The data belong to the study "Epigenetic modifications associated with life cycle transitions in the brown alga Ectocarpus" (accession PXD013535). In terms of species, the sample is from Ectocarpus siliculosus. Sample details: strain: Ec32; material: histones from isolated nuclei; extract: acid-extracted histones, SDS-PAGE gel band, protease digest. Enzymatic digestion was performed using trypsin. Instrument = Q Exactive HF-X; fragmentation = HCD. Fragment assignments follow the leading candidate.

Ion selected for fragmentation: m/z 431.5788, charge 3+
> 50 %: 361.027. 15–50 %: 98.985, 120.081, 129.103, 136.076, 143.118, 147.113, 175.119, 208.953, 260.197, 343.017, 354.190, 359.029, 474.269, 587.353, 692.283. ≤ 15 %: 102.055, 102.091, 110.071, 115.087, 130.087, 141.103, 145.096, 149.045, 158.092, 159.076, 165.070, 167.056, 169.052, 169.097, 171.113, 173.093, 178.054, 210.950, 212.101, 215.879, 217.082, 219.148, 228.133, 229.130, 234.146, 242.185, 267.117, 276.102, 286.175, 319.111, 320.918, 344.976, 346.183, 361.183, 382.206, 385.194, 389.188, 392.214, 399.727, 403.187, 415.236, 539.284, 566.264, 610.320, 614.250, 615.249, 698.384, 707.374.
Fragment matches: imm F at 120.081; y1-H2O+ at 129.103; y1-NH3+ at 130.087; y1+ at 147.113; y2+ at 234.146; b2+ at 242.185; y7++ at 354.190; y4+ at 392.214; y5+ at 539.284; y6+ at 610.320; y7+ at 707.374
Best candidate: IKATTAPAFSASK, near certain, 99%
Mods: none; Chemical formula: C58H97N15O18; Monoisotopic mass: 1291.7136 Da; Error: +0.7 ppm; Bond coverage: 7 of 12; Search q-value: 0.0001; Species: Ectocarpus siliculosus; Measured neutral mass: 1291.715 Da; Stretches of unproven order: I1-K2, A3-A6, S10-A11